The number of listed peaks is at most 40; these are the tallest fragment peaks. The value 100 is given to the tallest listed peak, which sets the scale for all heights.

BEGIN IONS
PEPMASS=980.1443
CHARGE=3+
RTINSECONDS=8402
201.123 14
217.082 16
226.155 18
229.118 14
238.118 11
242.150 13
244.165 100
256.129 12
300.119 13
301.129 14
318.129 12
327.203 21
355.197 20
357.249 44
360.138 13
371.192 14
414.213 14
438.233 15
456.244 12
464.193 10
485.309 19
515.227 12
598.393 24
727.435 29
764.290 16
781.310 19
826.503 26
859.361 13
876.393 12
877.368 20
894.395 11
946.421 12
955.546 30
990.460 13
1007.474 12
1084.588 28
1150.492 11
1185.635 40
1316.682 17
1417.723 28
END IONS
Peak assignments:
internal VT	201.123
b2	217.082
y2-H2O	226.155
internal EV	229.118
internal PTG-H2O	238.118
internal LQ	242.150
y2	244.165
internal PTG	256.129
b3-H2O	300.119
internal NW	301.129
b3	318.129
internal PTGV	355.197
y3	357.249
internal TEE	360.138
internal ELQ	371.192
internal NWL	414.213
internal PTGVT	456.244
internal YNW	464.193
y4	485.309
y5	598.393
y6	727.435
b6-NH3	764.290
b6	781.310
y7	826.503
b7-H2O	876.393
b7-NH3	877.368
b7	894.395
y8	955.546
b8-NH3	990.460
b8	1007.474
y9	1084.588
b9-NH3	1150.492
y10	1185.635
y11	1316.682
y12	1417.723
Proposed peptides:
  TDTYNWLLC(cam)PTGVTMTEEVELQLPK (confidence 99%)
PTMs: carbamidomethylation on C9; Chemical formula: C130H204N30O43S2; Monoisotopic mass: 2937.4140 Da; Bonds covered: 16 of 24; Species: Salmo salar; Observed mass: 2937.411 Da; Order not fixed by the main ion series: T1-D2, Y4-W6, C9-V13, P24-K25

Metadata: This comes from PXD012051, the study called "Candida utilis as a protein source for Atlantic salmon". The sample originates from Salmo salar. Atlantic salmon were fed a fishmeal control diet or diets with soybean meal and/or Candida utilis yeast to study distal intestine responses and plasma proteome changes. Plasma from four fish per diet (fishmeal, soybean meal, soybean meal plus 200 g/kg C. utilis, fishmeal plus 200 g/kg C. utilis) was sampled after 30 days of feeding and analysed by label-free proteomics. Sample details: material: blood plasma. Proteolytic enzyme: trypsin. Instrument for these spectra: Q Exactive.